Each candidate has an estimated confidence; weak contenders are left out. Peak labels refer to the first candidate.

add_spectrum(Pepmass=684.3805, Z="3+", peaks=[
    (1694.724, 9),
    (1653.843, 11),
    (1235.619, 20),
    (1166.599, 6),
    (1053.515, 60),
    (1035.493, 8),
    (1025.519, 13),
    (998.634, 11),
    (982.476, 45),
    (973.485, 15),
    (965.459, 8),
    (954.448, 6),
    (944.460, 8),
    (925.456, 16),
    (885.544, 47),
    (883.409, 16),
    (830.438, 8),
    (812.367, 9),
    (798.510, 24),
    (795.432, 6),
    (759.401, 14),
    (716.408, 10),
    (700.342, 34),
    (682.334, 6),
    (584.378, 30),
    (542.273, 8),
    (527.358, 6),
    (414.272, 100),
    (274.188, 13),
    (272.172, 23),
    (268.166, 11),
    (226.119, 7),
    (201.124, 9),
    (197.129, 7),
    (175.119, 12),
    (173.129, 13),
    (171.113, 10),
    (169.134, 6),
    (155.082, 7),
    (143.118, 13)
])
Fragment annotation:
414.272 y4+
527.358 y5+
584.378 y6+
798.510 y8+
885.544 y9+
998.634 y10+
171.113 b2+
542.273 b5+
700.342 b7+
925.456 b9+
982.476 b10+
1053.515 b11+
1166.599 b12+
682.334 b7-H2O+
965.459 b10-NH3+
1235.619 b13-H2O+
143.118 a2+
1025.519 a11+
155.082 PG internal
173.129 LS-CO internal
201.124 LS internal
226.119 PQ internal
268.166 GLP internal
First choice: AVAYHGTPQGALSITGLPGLK [high, 99%]
Mods: none; Explained intensity: 74%; Backbone bonds with an ion: 11 of 20; Protein match: Taurine--pyruvate aminotransferase (tpa1, A0ABY3YX91); Location: 144-164; Organism: Streptomyces rimosus; Precursor neutral mass: 2050.120 Da; Stretches of unproven order: A1-V2, A3-H5, G6-T7, P8-Q9, I14-T15, P18-K21

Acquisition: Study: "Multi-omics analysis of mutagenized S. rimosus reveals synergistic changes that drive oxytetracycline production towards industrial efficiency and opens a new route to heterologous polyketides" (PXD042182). The sample derives from Streptomyces rimosus subsp. rimosus. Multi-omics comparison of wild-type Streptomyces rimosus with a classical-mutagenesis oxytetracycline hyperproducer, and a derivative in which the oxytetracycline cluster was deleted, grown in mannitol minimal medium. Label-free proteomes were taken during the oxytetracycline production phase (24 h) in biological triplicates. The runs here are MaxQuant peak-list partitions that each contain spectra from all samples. Digestion enzyme: trypsin. Instrument for these spectra: Q Exactive HF. Fragments with a clear isotope pattern were recalculated as singly charged ions.